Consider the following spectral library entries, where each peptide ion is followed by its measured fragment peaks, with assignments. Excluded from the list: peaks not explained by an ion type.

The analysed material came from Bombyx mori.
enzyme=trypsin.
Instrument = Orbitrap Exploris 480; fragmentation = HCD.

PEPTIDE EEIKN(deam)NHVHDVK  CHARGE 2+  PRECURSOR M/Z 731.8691
```text
(231.0981) 0.212 [a2]
(241.0824) 0.164 [b2-18]
(242.1866) 0.249 [internal IK]
(246.1818) 0.626 [y2]
(253.0937) 0.249 [internal HD]
(259.0930) 0.896 [b2]
(352.1626) 0.159 [internal VHD]
(361.2091) 0.305 [y3]
(372.1773) 0.104 [b3]
(466.2043) 0.084 [internal N(deam)NHV]
(480.2531) 0.114 [y4-18]
(498.2684) 0.592 [y4]
(546.2850) 0.250 [y9^2]
(600.2773) 0.251 [b10-18^2]
(602.8280) 0.239 [y10^2]
(609.2824) 0.342 [b10^2]
(615.3004) 0.160 [b5]
(649.8118) 0.112 [b11-18^2]
(658.8192) 0.200 [b11^2]
(722.8642) 0.560 [prec-18^2]
(734.3953) 0.133 [y6]
(848.4357) 0.438 [y7]
(866.4041) 0.082 [b7]
(945.4561) 0.141 [y8-18]
(946.4468) 0.163 [y8-17]
(947.4546) 0.191 [b8-18]
(963.4671) 1.000 [y8]
(1091.5614) 0.365 [y9]
(1102.5292) 0.103 [b9]
(1199.5480) 0.112 [b10-18]
(1217.5553) 0.190 [b10]
```
Match confidence: 99%

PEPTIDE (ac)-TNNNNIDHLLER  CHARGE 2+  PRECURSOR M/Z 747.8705
```text
(175.1195) 0.929 [y1]
(229.0946) 0.148 [internal NN]
(240.0980) 0.370 [b2-18]
(258.1096) 0.178 [b2]
(304.1627) 0.260 [y2]
(417.2475) 0.464 [y3]
(530.3320) 0.404 [y4]
(610.8038) 0.115 [y10-17^2]
(619.3232) 0.132 [y10^2]
(667.3918) 0.951 [y5]
(667.8245) 0.114 [y11-17^2]
(676.3434) 0.107 [y11^2]
(738.8641) 0.259 [prec-18^2]
(739.3596) 0.397 [prec-17^2]
(782.4171) 1.000 [y6]
(895.5016) 0.443 [y7]
(1009.5411) 0.425 [y8]
(1123.5861) 0.320 [y9]
(1220.6041) 0.172 [y10-17]
(1237.6344) 0.390 [y10]
```
Match confidence: 85%

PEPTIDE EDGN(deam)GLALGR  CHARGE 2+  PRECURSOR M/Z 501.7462
```text
(158.0930) 0.091 [y1-17]
(173.0560) 0.099 [internal DG]
(175.1194) 0.395 [y1]
(215.1143) 0.111 [y2-17]
(217.0824) 0.153 [a2]
(227.0667) 0.380 [b2-18]
(230.0776) 0.179 [internal GN(deam)G]
(232.1410) 0.503 [y2]
(242.1509) 0.141 [internal GLA]
(245.0770) 0.094 [b2]
(345.2256) 0.450 [y3]
(416.2626) 1.000 [y4]
(456.1375) 0.216 [b5-18]
(529.3469) 0.353 [y5]
(586.3688) 0.533 [y6]
(701.3979) 0.211 [y7]
(758.4173) 0.488 [y8]
(873.4441) 0.128 [y9]
```
Match confidence: 99%

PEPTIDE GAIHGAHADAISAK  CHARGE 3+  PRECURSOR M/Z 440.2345
```text
(147.1132) 1.000 [y1]
(195.0902) 0.143 [internal HG]
(201.1244) 0.178 [y2-17]
(218.1504) 0.238 [y2]
(223.1558) 0.433 [internal IH-28]
(251.1511) 0.346 [internal IH]
(266.1247) 0.188 [internal HGA]
(305.1826) 0.382 [y3]
(322.6679) 0.177 [b7^2]
(359.8541) 0.174 [y11^3]
(387.1893) 0.138 [internal DAIS]
(406.7186) 0.145 [y8^2]
(415.6996) 0.507 [b9^2]
(451.2217) 0.413 [b10^2]
(470.7468) 0.164 [y10^2]
(489.3059) 0.147 [y5]
(539.2802) 0.642 [y11^2]
(604.3336) 0.182 [y6]
(675.3702) 0.253 [y7]
(940.4876) 0.131 [y10]
```
Match confidence: 99%